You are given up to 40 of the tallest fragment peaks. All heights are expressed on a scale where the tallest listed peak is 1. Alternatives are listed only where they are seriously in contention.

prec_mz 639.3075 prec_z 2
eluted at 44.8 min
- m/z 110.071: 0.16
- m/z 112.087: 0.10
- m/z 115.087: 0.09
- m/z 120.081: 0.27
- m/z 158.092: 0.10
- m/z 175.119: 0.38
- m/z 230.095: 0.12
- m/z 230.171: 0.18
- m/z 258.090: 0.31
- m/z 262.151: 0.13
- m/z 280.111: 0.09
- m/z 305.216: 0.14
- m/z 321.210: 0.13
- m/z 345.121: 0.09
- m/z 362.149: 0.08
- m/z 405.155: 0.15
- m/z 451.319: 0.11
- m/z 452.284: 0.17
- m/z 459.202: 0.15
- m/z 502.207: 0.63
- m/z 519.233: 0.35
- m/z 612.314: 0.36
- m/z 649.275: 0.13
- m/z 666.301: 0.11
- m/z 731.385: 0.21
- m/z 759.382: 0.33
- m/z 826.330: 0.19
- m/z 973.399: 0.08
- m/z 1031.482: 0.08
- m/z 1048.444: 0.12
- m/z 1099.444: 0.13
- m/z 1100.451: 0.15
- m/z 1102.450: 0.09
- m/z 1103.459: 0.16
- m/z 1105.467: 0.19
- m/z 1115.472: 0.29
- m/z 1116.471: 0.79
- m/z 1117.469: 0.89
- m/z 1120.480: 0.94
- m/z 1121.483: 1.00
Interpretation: (+304.21)-FC(+57.02)FPC(+57.02)SR
Confidence: 0.99
Modified residues: a TMTpro tag on the N-terminus, carbamidomethylation on C2 and carbamidomethylation on C5; Elemental formula: C50[13C]7H85N13[15N]2O14S2; Mass error: -1.0 ppm; Share of listed intensity explained: 38%; Cleavages seen: 5 of 6; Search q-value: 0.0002; Measured neutral mass: 1276.600 Da; Order not shown by the fragments: P4-C5
Labelled peaks: immonium R-NH3 at 112.087, immonium F at 120.081, y1-NH3 at 158.092, y1 at 175.119, y2 at 262.151, whole tag at 305.216, int(PC(+57.02)S) at 345.121, y3-NH3 at 405.155, b1 at 452.284, y4-NH3 at 502.207, y4 at 519.233, b2 at 612.314, y5-NH3 at 649.275, y5 at 666.301, a3 at 731.385, b3 at 759.382, y6 at 826.330

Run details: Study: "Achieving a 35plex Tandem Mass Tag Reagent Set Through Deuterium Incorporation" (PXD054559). Source organism: Homo sapiens. Conditions of this sample: material: cells. Proteolytic enzyme: trypsin. Acquired with HCD fragmentation.